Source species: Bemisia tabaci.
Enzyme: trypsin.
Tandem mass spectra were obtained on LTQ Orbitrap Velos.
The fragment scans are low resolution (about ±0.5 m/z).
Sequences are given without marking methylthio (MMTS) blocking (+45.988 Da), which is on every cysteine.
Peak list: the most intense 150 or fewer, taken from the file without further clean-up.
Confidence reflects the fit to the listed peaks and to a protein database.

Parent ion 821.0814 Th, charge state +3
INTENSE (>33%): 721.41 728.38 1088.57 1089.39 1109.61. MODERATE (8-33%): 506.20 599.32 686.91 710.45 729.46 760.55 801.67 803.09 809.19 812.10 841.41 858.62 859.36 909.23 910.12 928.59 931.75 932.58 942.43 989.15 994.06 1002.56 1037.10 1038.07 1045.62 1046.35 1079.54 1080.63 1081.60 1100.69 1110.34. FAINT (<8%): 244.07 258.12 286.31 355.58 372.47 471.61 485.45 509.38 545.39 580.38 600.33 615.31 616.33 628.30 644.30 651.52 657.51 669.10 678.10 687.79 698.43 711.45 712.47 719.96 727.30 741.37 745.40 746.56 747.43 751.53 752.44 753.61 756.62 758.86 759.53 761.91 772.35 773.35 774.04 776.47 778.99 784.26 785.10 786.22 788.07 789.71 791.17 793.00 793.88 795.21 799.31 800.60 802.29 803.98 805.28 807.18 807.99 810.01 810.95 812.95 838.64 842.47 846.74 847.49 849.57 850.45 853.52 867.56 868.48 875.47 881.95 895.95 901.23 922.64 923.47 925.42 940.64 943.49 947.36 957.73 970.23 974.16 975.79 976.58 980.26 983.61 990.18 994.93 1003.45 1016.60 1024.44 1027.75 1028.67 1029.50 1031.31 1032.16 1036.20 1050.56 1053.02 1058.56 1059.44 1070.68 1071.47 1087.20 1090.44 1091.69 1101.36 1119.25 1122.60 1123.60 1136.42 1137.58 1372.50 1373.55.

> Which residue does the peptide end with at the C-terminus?
Lysine (K)

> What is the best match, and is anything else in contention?
WVTAGETGPDKTEFTLENLQPK - very high

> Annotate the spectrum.
y2 (244.07), y5 (599.32), y6 (728.38), y7 (841.41), y8 (942.43), y15 2+ (859.36), y16 2+ (909.23), y18 2+ (1002.56), y19 2+ (1038.07), y20 2+ (1088.57), b6 (644.30), b8 (802.29), b13 (1372.50), b13 2+ (686.91), b14 2+ (760.55), b17 2+ (931.75), b18 2+ (989.15), b19 2+ (1045.62), b20 2+ (1109.61), y20-H2O 2+ (1079.54), b7-H2O (727.30), b8-H2O (784.26), b20-H2O 2+ (1100.69), y5 isotope (600.33), y6 isotope (729.46), y7 isotope (842.47), y8 isotope (943.49), b13 isotope (1373.55)

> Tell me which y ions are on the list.
y2, y5, y6, y7, y8, y15, y16, y18, y19 and y20.

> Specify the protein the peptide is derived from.
non-specific serine/threonine protein kinase (BEMITA_LOCUS13833, A0A9P0AP93), residues 2156 to 2177.

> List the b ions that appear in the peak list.
b6, b8, b13, b14, b17, b18, b19 and b20.

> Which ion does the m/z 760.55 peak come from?
m/z 760.55 is labelled b14 2+, which refers to the first 14 residues (WVTAGETGPDKTEF), charge 2+.